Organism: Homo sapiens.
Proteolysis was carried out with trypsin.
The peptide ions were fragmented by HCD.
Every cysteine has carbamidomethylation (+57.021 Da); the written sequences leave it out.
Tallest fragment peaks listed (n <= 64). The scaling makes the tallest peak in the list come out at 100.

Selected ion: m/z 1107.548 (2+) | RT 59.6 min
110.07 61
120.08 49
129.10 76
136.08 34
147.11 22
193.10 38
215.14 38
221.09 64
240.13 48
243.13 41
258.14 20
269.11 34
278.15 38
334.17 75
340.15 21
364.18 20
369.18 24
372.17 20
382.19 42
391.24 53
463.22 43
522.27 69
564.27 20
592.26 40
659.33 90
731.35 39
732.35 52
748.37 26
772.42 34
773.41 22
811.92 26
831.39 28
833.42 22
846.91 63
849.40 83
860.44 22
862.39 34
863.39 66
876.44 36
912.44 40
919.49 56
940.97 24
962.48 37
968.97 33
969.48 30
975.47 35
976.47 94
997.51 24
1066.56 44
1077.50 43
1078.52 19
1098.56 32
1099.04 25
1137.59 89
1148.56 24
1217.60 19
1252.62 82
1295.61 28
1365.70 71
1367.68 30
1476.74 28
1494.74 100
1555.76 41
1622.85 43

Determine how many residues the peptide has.
18 residues long.

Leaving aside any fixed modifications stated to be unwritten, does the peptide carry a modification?
No modification to report.

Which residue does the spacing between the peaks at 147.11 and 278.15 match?
It works out to 131.04, which fits methionine (M) (residue mass 131.04).

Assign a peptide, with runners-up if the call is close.
GYIEEKELDAFFLHMLMK, near certain

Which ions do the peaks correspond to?
immonium H = 110.07, immonium F = 120.08, y1-H2O = 129.10, immonium Y = 136.08, y1 = 147.11, a2 = 193.10, internal IE-CO = 215.14, b2 = 221.09, internal EK-H2O = 240.13, internal IE = 243.13, internal EK = 258.14, internal HM = 269.11, y2 = 278.15, b3 = 334.17, internal IEE = 372.17, internal LHM = 382.19, y3 = 391.24, b4 = 463.22, y4 = 522.27, a5 = 564.27, b5 = 592.26, y5 = 659.33, y6 = 772.42, y13 2+ = 811.92, b7-H2O = 831.39, b14 2+ = 846.91, b7 = 849.40, y14 2+ = 876.44, b15 2+ = 912.44, y7 = 919.49, y15 2+ = 940.97, b8 = 962.48, b16 2+ = 968.97, y16 2+ = 997.51, y8 = 1066.56, b9 = 1077.50, precursor-NH3 2+ = 1099.04, y9 = 1137.59, y10 = 1252.62, b11 = 1295.61, y11 = 1365.70, y12-H2O = 1476.74, y12 = 1494.74, b13 = 1555.76, y13 = 1622.85

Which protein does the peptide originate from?
Secretagogin (SCGN, O76038), residues 30 to 47.

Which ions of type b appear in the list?
b2, b3, b4, b5, b7, b8, b9, b11, b13, b14, b15 and b16.

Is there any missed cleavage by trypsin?
n = 1; after K6.

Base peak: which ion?
m/z 1494.74 is due to y12, that is, the last 12 residues (ELDAFFLHMLMK), charge 1+.